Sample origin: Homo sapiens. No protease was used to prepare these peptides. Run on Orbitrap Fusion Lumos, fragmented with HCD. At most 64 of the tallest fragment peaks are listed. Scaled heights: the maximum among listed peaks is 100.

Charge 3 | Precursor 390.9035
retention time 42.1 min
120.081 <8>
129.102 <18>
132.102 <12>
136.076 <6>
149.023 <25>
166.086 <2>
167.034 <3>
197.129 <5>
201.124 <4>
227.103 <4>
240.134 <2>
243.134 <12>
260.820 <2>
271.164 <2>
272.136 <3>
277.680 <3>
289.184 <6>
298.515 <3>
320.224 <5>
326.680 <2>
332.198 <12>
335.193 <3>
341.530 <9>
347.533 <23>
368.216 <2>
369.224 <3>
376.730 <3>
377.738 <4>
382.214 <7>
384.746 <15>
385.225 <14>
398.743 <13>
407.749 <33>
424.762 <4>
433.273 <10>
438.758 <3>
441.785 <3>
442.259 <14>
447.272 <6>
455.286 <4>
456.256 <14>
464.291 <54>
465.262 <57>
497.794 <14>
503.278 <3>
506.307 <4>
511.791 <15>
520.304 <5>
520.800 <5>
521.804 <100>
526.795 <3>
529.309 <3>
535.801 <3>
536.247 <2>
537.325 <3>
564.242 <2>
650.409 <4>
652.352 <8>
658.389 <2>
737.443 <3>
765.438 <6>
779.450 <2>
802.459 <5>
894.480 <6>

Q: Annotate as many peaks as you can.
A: y1+ = 132.102, b2-NH3+ = 227.103, y2-H2O+ = 243.134, precursor-NH3+++ = 385.225, y6-H2O++ = 398.743, y6++ = 407.749, b7-NH3++ = 447.272, y7-H2O++ = 455.286, y7++ = 464.291, b8-NH3++ = 511.791, b8++ = 520.304, y8++ = 521.804, y5+ = 658.389

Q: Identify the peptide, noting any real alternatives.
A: KDLRRQLEL - 99%

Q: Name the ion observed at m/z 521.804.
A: The peak at m/z 521.804 is the ion y8++, which here means the last 8 residues (DLRRQLEL), charge 2+.

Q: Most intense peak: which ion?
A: At m/z 521.804 the ion is y8++, which denotes the last 8 residues (DLRRQLEL), charge 2+.

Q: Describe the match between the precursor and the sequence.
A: Since the calculated m/z is 390.9033, the error works out to +0.5 ppm.

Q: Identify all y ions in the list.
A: y1, y5, y6, y7 and y8.